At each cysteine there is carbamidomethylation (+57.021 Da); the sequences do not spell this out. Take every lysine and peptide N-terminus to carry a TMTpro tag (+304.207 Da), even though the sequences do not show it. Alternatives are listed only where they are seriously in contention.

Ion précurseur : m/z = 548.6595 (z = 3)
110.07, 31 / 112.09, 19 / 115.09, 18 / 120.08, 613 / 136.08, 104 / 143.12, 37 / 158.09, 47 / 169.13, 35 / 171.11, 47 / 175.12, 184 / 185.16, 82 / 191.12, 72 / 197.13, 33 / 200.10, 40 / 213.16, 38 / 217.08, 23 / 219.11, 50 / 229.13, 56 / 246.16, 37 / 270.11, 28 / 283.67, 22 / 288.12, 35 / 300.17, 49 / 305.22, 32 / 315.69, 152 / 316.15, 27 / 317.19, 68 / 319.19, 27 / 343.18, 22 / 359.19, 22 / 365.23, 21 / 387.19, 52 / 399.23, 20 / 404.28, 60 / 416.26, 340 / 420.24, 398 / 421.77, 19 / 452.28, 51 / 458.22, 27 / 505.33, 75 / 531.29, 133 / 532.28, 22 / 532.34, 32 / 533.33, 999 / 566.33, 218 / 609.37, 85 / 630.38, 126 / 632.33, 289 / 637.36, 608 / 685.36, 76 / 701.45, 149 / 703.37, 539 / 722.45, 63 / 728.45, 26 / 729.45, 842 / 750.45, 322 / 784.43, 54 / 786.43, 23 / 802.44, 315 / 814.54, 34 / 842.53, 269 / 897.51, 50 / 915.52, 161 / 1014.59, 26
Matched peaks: 175.12: y1 | 246.16: y2 | 317.19: y3 | 416.26: y4 | 531.29: y5 | 632.33: y6 | 703.37: y7 | 802.44: y8 | 915.52: y9 | 1014.59: y10 | 420.24: b1 | 533.33: b2 | 630.38: b3 | 729.45: b4 | 842.53: b5 | 158.09: y1-NH3 | 229.13: y2-NH3 | 300.17: y3-NH3 | 399.23: y4-NH3 | 685.36: y7-H2O | 343.18: y7-H2O^2+ | 784.43: y8-H2O | 897.51: y9-H2O | 505.33: a2 | 701.45: a4 | 814.54: a5 | 143.12: VA-CO internal | 169.13: PV-CO internal | 171.11: VA internal | 185.16: VL-CO internal | 197.13: PV internal | 213.16: VL internal | 217.08: TD internal | 270.11: ATD-H2O internal | 288.12: ATD internal | 316.15: TDV internal | 387.19: VATD internal | 112.09: immonium R-NH3 | 305.22: tag ion
Rank 1: DIPVLVATDVAAR
Probability: 99%
Calculated monoisotopic mass: 1642.9579 Da; Intensity explained: 68%; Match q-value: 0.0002; Protein's organism: Homo sapiens

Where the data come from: Species of origin: Homo sapiens. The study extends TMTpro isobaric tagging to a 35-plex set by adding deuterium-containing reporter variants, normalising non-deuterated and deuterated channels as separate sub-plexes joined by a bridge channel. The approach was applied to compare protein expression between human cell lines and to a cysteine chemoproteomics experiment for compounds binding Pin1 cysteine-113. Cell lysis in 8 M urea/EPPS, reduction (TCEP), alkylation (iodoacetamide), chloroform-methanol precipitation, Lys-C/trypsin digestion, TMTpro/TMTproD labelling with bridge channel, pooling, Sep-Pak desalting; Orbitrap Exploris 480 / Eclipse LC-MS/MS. Conditions of this sample: material: cells. The digest was prepared with trypsin. The fragmentation method was HCD.